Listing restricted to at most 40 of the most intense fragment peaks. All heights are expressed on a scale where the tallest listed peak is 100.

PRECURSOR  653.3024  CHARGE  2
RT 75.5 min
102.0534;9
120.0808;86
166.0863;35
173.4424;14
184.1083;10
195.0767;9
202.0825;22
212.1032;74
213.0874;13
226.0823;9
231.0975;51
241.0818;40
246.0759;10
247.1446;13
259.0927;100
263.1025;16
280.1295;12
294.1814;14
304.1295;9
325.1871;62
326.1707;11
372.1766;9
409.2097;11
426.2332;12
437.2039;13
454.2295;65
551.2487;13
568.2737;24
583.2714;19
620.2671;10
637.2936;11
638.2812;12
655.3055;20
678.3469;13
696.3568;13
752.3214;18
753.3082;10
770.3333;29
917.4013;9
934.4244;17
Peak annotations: 102.0534 -> a1, 120.0808 -> Imm-F, 166.0863 -> y1, 184.1083 -> int PN-CO, 202.0825 -> int NS, 212.1032 -> int PN, 231.0975 -> a2, 241.0818 -> b2-H2O, 259.0927 -> b2, 263.1025 -> y2-NH3, 280.1295 -> y2, 325.1871 -> int IPN, 372.1766 -> b3, 454.2295 -> int EIPN, 568.2737 -> int PNLEN, 583.2714 -> b5, 655.3055 -> int PNLENS, 678.3469 -> b6-H2O, 696.3568 -> b6, 917.4013 -> y8-NH3, 934.4244 -> y8
ID: EEIPNLENSNF
Probability: 0.99
Error: +1.4 ppm
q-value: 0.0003
From protein: Erythroid differentiation-related factor 1 (EDRF1, Q3B7T1)
Residues: 384-394
Neutral mass: 1304.590 Da
Order taken from the database: P4-N5, E7-S9

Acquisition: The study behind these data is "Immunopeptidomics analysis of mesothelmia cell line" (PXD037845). The sample is from Homo sapiens. The peptides were not produced by a protease digestion step. The spectra were recorded on Orbitrap Fusion.